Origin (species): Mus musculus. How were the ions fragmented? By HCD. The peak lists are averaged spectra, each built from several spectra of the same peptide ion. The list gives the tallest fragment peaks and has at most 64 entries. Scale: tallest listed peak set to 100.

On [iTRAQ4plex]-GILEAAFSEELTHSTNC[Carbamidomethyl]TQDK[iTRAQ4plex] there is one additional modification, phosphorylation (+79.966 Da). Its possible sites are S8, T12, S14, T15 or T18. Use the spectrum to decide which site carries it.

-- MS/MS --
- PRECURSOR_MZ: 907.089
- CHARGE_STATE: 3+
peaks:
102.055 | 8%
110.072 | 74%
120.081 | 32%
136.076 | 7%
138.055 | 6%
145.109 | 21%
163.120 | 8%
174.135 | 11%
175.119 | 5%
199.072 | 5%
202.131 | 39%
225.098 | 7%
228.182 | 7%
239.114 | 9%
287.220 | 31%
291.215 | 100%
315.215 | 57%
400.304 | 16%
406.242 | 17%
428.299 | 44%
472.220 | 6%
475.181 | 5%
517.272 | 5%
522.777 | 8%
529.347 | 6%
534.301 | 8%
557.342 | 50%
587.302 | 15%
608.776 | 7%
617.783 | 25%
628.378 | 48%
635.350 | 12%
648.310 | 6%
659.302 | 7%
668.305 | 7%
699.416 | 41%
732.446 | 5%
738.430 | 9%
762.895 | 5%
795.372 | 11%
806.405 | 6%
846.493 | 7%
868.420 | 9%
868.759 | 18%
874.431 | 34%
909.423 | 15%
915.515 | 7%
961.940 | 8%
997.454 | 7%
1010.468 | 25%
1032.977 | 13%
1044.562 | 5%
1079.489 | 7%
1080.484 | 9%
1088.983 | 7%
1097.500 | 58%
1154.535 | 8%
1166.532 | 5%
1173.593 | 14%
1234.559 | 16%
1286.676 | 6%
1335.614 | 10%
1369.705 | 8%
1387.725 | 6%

The fragment evidence, y10^2 at 668.305 and y10 at 1335.614, agrees with S8 but not with T12. y9^2 at 617.783, y9 at 1234.559 and y10 at 1335.614: consistent with S8, not with S14. Compatible with y9^2 at 617.783, y7 at 1010.468 and y9 at 1234.559: S8. Not compatible: T15. The site is S8: [iTRAQ4plex]-GILEAAFS[Phospho]EELTHSTNC[Carbamidomethyl]TQDK[iTRAQ4plex].

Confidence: 99%
Assignments:
immonium E: 102.055
immonium H: 110.072
immonium F: 120.081
whole tag: 145.109
a1: 174.135
b1: 202.131
internal HS: 225.098
internal TH: 239.114
a2: 287.220
y1: 291.215
b2: 315.215
a3: 400.304
y2: 406.242
b3: 428.299
y3-NH3: 517.272
a4: 529.347
y3: 534.301
b4: 557.342
y9-H2O^2: 608.776
y9^2: 617.783
b5: 628.378
y4: 635.350
y10-H2O^2: 659.302
y10^2: 668.305
b6: 699.416
b13-H3PO4^2: 762.895
y5: 795.372
b14-H3PO4^2: 806.405
precursor-H3PO4^3: 874.431
y6: 909.423
y15-H3PO4^2: 961.940
y16-H3PO4^2: 997.454
y7: 1010.468
y17-H3PO4^2: 1032.977
y8-H2O: 1079.489
y8-NH3: 1080.484
y8: 1097.500
b10-H3PO4: 1173.593
y9: 1234.559
b11-H3PO4: 1286.676
y10: 1335.614
b12-H3PO4: 1387.725